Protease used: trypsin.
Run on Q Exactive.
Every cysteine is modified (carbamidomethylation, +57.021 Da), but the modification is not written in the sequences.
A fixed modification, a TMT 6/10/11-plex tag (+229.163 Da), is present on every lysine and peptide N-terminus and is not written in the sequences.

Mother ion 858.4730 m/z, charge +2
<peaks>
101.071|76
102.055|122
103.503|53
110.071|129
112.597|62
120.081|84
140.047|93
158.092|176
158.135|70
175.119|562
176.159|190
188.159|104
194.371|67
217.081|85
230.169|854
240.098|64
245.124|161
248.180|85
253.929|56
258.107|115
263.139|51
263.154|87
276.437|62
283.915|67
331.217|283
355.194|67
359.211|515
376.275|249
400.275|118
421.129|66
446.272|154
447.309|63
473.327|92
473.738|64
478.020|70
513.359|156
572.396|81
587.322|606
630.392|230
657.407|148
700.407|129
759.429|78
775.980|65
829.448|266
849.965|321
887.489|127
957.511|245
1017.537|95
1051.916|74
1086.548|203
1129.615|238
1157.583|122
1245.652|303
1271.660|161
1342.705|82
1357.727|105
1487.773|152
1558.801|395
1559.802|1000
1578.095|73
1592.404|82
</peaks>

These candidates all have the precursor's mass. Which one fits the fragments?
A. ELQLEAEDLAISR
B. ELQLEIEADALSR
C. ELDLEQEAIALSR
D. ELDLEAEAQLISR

Best fit: C

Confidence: 99%
Ion assignments: immonium Q (101.071), immonium E (102.055), y1-NH3 (158.092), y1 (175.119), intact tag (230.169), internal EQ-H2O (240.098), y2-NH3 (245.124), internal EQ (258.107), a1 (331.217), b1 (359.211), y4 (446.272), b3 (587.322), y6 (630.392), b4 (700.407), y7 (759.429), b5 (829.448), parent-NH3^2 (849.965), y8 (887.489), b6 (957.511), b7 (1086.548), y10 (1129.615), b8 (1157.583), y12 (1357.727)